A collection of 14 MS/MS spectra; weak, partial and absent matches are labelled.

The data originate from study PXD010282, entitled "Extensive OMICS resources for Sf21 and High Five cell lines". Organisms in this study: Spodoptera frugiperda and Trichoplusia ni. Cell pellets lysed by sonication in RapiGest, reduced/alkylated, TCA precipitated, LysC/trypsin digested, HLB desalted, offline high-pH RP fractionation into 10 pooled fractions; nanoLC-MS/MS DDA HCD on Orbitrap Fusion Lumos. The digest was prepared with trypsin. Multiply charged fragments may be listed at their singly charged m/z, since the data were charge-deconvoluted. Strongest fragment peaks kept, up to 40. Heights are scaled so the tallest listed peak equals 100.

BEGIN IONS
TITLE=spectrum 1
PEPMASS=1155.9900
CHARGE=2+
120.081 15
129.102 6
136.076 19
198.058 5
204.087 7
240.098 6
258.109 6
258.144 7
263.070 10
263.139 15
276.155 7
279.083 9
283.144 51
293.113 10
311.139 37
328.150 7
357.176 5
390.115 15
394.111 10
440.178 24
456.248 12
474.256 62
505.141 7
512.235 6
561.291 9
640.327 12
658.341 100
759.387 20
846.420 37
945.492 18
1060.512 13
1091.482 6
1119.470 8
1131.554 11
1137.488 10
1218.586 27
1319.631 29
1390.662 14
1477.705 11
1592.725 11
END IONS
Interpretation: FYEMM(ox)DSATSADVSTPSPTEK isolated at M+1
Probability correct: 0.70
Other contenders: FYEM(ox)MDSATSADVSTPSPTEK isolated at M+1, 0.30
What each peak is for the first candidate:
- y2 +EK, 276.155
- y4 +PT, 474.256
- y5 +S, 561.291
- y6 +P, 658.341
- y7 +T, 759.387
- y8 +S, 846.420
- y9 +V, 945.492
- y10 +D, 1060.512
- y11 +A, 1131.554
- y12 +S, 1218.586
- y13 +T, 1319.631
- y14 +A, 1390.662
- y15 +S, 1477.705
- y16 +D, 1592.725
- b2 +FY, 311.139
- b3 +E, 440.178
- y1-H2O, 129.102
- y2-H2O, 258.144
- y4-H2O, 456.248
- y6-H2O, 640.327
- a2, 283.144
- internal M(ox)D, 263.070
- internal MM(ox), 279.083
- internal YE, 293.113
- internal PTE, 328.150
- internal MM(ox)D, 394.111
- internal PSPTE, 512.235
- F immonium, 120.081
- Y immonium, 136.076

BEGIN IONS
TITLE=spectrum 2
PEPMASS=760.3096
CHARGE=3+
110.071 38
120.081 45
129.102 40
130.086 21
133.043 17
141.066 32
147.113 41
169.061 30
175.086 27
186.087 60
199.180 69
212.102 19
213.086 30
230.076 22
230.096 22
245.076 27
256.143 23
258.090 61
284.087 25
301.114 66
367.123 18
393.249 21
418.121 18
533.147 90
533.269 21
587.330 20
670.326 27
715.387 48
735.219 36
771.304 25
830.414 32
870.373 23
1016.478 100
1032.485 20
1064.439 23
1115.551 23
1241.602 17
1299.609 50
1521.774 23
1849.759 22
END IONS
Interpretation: ANDEPC(cam)C(cam)DW(ox)VGEDGAGHFVK
Probability correct: 0.65
Other contenders: ANDEP(ox)C(cam)C(cam)DWVGEDGAGHFVK, 0.05; none of these, 0.30
What each peak is for the first candidate:
- y1 +K, 147.113
- y3 +FV, 393.249
- y5 +GH, 587.330
- y7 +GA, 715.387
- y8 +D, 830.414
- y10 +GE, 1016.478
- y11 +V, 1115.551
- y16, 1849.759
- b2 +AN, 186.087
- b3 +D, 301.114
- y1-H2O, 129.102
- y1-NH3, 130.086
- y12-H2O, 1299.609
- b2-NH3, 169.061
- b3-NH3, 284.087
- internal ND, 230.076
- internal PC(cam)-CO, 230.096
- internal DE, 245.076
- internal PC(cam), 258.090
- internal PC(cam)C(cam), 418.121
- internal PC(cam)C(cam)D, 533.147
- internal PC(cam)C(cam)DW(ox), 735.219
- H immonium, 110.071
- F immonium, 120.081
- C(cam) immonium, 133.043

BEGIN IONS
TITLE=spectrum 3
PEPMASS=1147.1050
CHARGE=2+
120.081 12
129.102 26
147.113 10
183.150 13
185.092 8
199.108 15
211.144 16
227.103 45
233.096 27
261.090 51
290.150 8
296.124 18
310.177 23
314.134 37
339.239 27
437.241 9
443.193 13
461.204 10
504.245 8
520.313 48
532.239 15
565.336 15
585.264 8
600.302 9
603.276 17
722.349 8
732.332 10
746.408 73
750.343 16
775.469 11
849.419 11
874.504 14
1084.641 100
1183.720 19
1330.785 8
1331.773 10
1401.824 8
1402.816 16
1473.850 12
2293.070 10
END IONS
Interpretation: EMVPESFAAFVPLKPEPIYK isolated at M+1
Probability correct: 0.99
What each peak is:
- y1 +K, 147.113
- y2 +Y, 310.177
- y4 +PI, 520.313
- y6 +PE, 746.408
- y7 +K, 874.504
- y9 +PL, 1084.641
- y10 +V, 1183.720
- y11 +F, 1330.785
- y12 +A, 1401.824
- b2 +EM, 261.090
- y1-H2O, 129.102
- a2, 233.096
- internal PL-CO, 183.150
- internal PE-CO, 199.108
- internal PL, 211.144
- internal PE, 227.103
- internal FAA, 290.150
- internal PES-H2O, 296.124
- internal PES, 314.134
- internal PLK, 339.239
- internal PEPI, 437.241
- internal PESF, 461.204
- internal PESFA, 532.239
- internal PLKPE, 565.336
- internal PEPIY, 600.302
- internal PESFAA, 603.276
- F immonium, 120.081
- y12 isotope, 1402.816

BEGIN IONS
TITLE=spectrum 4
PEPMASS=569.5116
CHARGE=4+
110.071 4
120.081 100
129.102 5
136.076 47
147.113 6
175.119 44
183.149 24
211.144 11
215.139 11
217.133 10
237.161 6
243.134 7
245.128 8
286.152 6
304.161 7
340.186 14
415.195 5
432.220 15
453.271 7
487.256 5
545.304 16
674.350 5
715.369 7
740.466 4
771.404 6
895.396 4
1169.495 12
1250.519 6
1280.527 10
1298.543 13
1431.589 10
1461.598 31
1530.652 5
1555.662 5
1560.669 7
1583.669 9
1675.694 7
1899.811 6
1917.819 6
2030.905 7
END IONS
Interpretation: FPLELDVYELC(cam)SPELQER with a calcium ion in place of two protons (+37.947 Da); the site is not settled
Probability correct: 0.90
What each peak is:
- y1 +R, 175.119
- y2 +E, 304.161
- y3 +Q, 432.220
- y4 +L, 545.304
- y5 +E, 674.350
- y6 +P, 771.404
- y10, 1298.543
- y11 +Y, 1461.598
- y12 +V, 1560.669
- y13 +D, 1675.694
- y15 +EL, 1917.819
- y16 +L, 2030.905
- b2 +FP, 245.128
- b4 +LE, 487.256
- b6 +LD, 715.369
- y2-H2O, 286.152
- y3-NH3, 415.195
- y10-H2O, 1280.527
- y15-H2O, 1899.811
- b13-H2O, 1583.669
- a2, 217.133
- internal PL-CO, 183.149
- internal PL, 211.144
- internal LE-CO, 215.139
- internal LE, 243.134
- internal PLE, 340.186
- internal PLEL, 453.271
- F immonium, 120.081
- Y immonium, 136.076

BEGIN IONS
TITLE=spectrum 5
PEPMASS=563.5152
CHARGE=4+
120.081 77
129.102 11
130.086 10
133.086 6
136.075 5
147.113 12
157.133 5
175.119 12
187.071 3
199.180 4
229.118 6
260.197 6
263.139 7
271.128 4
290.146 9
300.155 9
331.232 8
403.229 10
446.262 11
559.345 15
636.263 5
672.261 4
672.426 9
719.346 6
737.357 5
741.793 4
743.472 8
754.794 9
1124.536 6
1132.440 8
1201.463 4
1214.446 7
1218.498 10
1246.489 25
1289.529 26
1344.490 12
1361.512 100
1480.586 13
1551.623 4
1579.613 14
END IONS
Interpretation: FSFIC(cam)PEVNNDFALLDALK with a calcium ion in place of two protons (+37.947 Da) (unlocalised)
Probability correct: 0.90
What each peak is:
- y1 +K, 147.113
- y2 +L, 260.197
- y3 +A, 331.232
- y4 +D, 446.262
- y5 +L, 559.345
- y6 +L, 672.426
- y7 +A, 743.472
- b9, 1132.440
- b10 +N, 1246.489
- b11 +D, 1361.512
- b13 +FA, 1579.613
- y1-H2O, 129.102
- y1-NH3, 130.086
- b11-NH3, 1344.490
- a10, 1218.498
- a13, 1551.623
- internal DA, 187.071
- internal LD, 229.118
- internal LDA, 300.155
- F immonium, 120.081

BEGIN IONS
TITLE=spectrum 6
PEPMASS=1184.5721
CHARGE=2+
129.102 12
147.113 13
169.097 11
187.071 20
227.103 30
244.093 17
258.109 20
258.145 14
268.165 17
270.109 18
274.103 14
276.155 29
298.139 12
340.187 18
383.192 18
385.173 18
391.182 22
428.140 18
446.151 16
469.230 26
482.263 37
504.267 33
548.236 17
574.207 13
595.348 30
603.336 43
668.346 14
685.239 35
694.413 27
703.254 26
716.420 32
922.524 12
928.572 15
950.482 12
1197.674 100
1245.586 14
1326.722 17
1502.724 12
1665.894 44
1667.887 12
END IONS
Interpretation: SGEGDQEPELEPGDLVIVLDEK
Probability correct: 0.99
What each peak is:
- y1 +K, 147.113
- y2 +E, 276.155
- y3 +D, 391.182
- y4 +L, 504.267
- y5 +V, 603.336
- y6 +I, 716.420
- y8 +LV, 928.572
- y11 +PGD, 1197.674
- y12 +E, 1326.722
- y15 +PEL, 1665.894
- b3 +SGE, 274.103
- b5 +GD, 446.151
- b6 +Q, 574.207
- b7 +E, 703.254
- y1-H2O, 129.102
- y2-H2O, 258.145
- b5-H2O, 428.140
- b7-H2O, 685.239
- internal GE, 187.071
- internal EP, 227.103
- internal DQ, 244.093
- internal QE, 258.109
- internal PGD, 270.109
- internal PEL, 340.187
- internal PGDL, 383.192
- internal EPEL, 469.230
- internal PGDLV, 482.263
- internal PGDLVI, 595.348

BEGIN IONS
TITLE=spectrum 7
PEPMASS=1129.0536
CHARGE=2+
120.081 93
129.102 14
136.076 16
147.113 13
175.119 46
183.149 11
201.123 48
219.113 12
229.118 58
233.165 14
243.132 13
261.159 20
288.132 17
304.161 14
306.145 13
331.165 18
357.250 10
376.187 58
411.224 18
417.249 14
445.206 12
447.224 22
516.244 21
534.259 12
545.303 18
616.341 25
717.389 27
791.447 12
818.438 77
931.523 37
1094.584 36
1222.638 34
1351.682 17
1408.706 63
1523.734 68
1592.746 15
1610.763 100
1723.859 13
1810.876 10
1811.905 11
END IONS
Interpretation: DLFASLSN(deam)GEQYITTAQLER
Probability correct: 0.99
What each peak is:
- y1 +R, 175.119
- y2 +E, 304.161
- y3 +L, 417.249
- y4 +Q, 545.303
- y5 +A, 616.341
- y6 +T, 717.389
- y7 +T, 818.438
- y8 +I, 931.523
- y9 +Y, 1094.584
- y10 +Q, 1222.638
- y11 +E, 1351.682
- y12 +G, 1408.706
- y13 +N(deam), 1523.734
- y14 +S, 1610.763
- y15 +L, 1723.859
- y16 +S, 1810.876
- b2 +DL, 229.118
- b3 +F, 376.187
- b4 +A, 447.224
- b5 +S, 534.259
- y14-H2O, 1592.746
- b5-H2O, 516.244
- a2, 201.123
- internal FA, 219.113
- internal LF-CO, 233.165
- internal LE, 243.132
- internal LF, 261.159
- internal FAS-H2O, 288.132
- internal FAS, 306.145
- F immonium, 120.081
- Y immonium, 136.076

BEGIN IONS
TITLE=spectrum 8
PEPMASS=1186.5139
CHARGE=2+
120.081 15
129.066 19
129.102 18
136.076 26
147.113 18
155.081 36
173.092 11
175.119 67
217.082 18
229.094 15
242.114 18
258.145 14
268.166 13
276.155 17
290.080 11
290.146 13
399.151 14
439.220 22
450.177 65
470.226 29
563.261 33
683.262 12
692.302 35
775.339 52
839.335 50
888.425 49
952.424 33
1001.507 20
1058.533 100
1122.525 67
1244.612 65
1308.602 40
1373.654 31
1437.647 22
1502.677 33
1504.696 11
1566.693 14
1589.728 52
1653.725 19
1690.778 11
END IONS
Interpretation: ATSENNTSEEWGLIM(ox)EIC(cam)DR isolated at M+1
Probability correct: 0.99
What each peak is:
- y1 +R, 175.119
- y2 +D, 290.146
- y3 +C(cam), 450.177
- y4 +I, 563.261
- y5 +E, 692.302
- y6 +M(ox), 839.335
- y7 +I, 952.424
- y9 +GL, 1122.525
- y10 +W, 1308.602
- y11 +E, 1437.647
- y12 +E, 1566.693
- y13 +S, 1653.725
- b2 +AT, 173.092
- y7-CH4SO, 888.425
- y8-CH4SO, 1001.507
- y9-CH4SO, 1058.533
- y10-CH4SO, 1244.612
- y11-CH4SO, 1373.654
- y12-NH3^2, 775.339
- y13-CH4SO, 1589.728
- y14-CH4SO, 1690.778
- b2-H2O, 155.081
- b3-H2O, 242.114
- internal SE, 217.082
- internal NN, 229.094

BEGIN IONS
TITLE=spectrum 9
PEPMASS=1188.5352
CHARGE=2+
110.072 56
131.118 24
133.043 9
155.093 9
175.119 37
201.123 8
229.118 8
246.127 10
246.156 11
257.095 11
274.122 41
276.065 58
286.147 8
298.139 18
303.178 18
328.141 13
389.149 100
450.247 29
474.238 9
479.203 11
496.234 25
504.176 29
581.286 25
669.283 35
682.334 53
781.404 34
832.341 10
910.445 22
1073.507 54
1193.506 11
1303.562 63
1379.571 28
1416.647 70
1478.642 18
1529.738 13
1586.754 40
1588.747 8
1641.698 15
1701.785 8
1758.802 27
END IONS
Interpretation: IC(cam)DLDGDGLLDDYEVTMFQR isolated at M+1
Probability correct: 0.99
What each peak is:
- y1 +R, 175.119
- y2 +Q, 303.178
- y3 +F, 450.247
- y4 +M, 581.286
- y5 +T, 682.334
- y6 +V, 781.404
- y7 +E, 910.445
- y8 +Y, 1073.507
- y10 +DD, 1303.562
- y11 +L, 1416.647
- y12 +L, 1529.738
- y13 +G, 1586.754
- y14 +D, 1701.785
- y15 +G, 1758.802
- b2 +IC(cam), 274.122
- b3 +D, 389.149
- a2, 246.127
- internal VT, 201.123
- internal DL, 229.118
- internal C(cam)D, 276.065
- internal C(cam)DLD, 504.176
- C(cam) immonium, 133.043

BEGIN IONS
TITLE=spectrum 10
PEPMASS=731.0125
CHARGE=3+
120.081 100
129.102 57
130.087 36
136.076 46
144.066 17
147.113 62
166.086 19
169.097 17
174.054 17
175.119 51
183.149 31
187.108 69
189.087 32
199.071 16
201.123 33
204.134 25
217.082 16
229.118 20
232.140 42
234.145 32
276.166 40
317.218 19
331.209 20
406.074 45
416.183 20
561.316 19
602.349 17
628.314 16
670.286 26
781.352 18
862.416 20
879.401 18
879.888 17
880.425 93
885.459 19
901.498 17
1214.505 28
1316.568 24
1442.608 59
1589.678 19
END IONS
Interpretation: DTTQAVGNFIELDFPAVTSK and a calcium ion in place of two protons (+37.947 Da), position not fixed by the fragments
Probability correct: 0.40
Other contenders: none of these, 0.60
What each peak is:
- y1 +K, 147.113
- y2 +S, 234.145
- y6, 602.349
- b2 +DT, 217.082
- b11, 1214.505
- b13 +LD, 1442.608
- b14 +F, 1589.678
- y1-H2O, 129.102
- y1-NH3, 130.087
- b2-H2O, 199.071
- a2, 189.087
- F immonium, 120.081

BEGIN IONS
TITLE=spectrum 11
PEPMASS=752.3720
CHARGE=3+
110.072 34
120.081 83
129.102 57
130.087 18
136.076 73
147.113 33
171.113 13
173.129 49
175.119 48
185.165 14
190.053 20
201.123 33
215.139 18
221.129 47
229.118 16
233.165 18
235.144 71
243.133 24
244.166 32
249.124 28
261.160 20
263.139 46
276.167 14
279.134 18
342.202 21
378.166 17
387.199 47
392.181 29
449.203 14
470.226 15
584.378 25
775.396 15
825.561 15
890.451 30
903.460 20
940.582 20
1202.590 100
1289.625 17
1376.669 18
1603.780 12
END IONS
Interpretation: YVELFLNSSPSGAGGGGFKPN(deam)R
Probability correct: 0.90
What each peak is:
- y1 +R, 175.119
- y3 +PN(deam), 387.199
- y9, 890.451
- y13, 1202.590
- y14 +S, 1289.625
- y15 +S, 1376.669
- y17 +LN, 1603.780
- b2 +YV, 263.139
- b3 +E, 392.181
- a2, 235.144
- internal VE-CO, 201.123
- internal EL-CO, 215.139
- internal VE, 229.118
- internal LF-CO, 233.165
- internal EL, 243.133
- internal LF, 261.160
- internal VEL, 342.202
- F immonium, 120.081
- Y immonium, 136.076

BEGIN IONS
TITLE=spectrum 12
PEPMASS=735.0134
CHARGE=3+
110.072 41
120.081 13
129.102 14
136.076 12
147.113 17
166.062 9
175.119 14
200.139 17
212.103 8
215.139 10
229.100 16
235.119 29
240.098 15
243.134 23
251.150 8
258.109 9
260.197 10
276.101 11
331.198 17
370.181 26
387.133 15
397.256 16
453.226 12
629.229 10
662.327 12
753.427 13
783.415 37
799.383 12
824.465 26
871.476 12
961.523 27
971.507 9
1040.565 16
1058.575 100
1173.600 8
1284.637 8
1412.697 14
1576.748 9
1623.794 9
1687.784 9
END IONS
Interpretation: unassigned

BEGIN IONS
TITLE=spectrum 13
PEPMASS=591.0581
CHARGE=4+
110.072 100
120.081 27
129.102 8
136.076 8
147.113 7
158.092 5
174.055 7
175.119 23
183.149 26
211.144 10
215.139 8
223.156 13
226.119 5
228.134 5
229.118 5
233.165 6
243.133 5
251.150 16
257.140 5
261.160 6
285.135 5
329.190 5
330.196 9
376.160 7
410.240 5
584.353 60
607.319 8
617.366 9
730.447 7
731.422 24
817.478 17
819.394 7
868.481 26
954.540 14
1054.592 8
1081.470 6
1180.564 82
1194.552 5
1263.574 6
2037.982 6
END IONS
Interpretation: IPIADHW(diox)SQNLSVHFPQAIR
Probability correct: 0.35
Other contenders: none of these, 0.65
What each peak is:
- y1 +R, 175.119
- y5, 584.353
- y6 +F, 731.422
- y7 +H, 868.481
- y17, 2037.982
- b2 +IP, 211.144
- b10, 1194.552
- y1-NH3, 158.092
- a2, 183.149
- internal PQ, 226.119
- internal NL, 228.134
- internal HF-CO, 257.140
- internal HF, 285.135
- internal PQAI, 410.240
- H immonium, 110.072
- F immonium, 120.081

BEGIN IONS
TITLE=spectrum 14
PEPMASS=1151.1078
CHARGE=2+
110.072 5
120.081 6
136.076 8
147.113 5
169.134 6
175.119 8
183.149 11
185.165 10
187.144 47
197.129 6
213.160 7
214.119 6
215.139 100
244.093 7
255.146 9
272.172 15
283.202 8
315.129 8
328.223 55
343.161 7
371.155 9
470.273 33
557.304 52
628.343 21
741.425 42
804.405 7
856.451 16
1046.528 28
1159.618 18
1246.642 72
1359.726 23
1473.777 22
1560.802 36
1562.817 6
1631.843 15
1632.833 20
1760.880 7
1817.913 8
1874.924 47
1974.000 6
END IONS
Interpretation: TLIVGGEASNLSIW(kyn)DLASPTPR
Probability correct: 0.90
What each peak is:
- y1 +R, 175.119
- y2 +P, 272.172
- y4 +PT, 470.273
- y5 +S, 557.304
- y6 +A, 628.343
- y8 +DL, 856.451
- y9 +W(kyn), 1046.528
- y10 +I, 1159.618
- y11 +S, 1246.642
- y12 +L, 1359.726
- y13 +N, 1473.777
- y15 +AS, 1631.843
- y16 +E, 1760.880
- y17 +G, 1817.913
- y18 +G, 1874.924
- y19 +V, 1974.000
- b2 +TL, 215.139
- b3 +I, 328.223
- b8, 741.425
- b15, 1560.802
- y2-NH3, 255.146
- b2-H2O, 197.129
- a2, 187.144
- internal IV-CO, 185.165
- internal IV, 213.160
- internal VGG, 214.119
- internal GGE, 244.093
- internal GGEA, 315.129
- internal VGGE, 343.161
- y15 isotope, 1632.833